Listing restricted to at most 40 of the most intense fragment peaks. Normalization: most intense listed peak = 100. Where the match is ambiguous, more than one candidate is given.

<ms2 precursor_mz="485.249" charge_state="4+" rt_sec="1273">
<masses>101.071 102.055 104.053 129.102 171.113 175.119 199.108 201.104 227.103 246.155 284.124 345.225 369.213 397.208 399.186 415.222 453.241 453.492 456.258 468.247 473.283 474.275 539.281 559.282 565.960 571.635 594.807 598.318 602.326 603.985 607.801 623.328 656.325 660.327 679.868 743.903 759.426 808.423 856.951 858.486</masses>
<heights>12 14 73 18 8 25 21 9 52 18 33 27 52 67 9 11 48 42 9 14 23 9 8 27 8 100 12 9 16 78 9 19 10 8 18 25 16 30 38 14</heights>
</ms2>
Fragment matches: 175.119 is y1+, 246.155 is y2+, 345.225 is y3+, 473.283 is y4+, 602.326 is y5+, 456.258 is y4-NH3+, 559.282 is b10-NH3++, 101.071 is a1+, 102.055 is imm E, 104.053 is imm M
Likeliest peptide: QYGSEKLKEAAMEQVAR
Probability correct: 90%
Elemental formula: C82H136N24O28S; Monoisotopic mass: 1936.9677 Da; Species: Akkermansia muciniphila

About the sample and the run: Taxon: Akkermansia muciniphila ATCC BAA-835. The sample: strain: MucT (ATCC BAA-835); material: cells; medium: basal medium; treatment: vehicle control; time: 12 h. Proteins were cut into peptides with trypsin. Spectra were recorded on Orbitrap Exploris 480 using HCD fragmentation.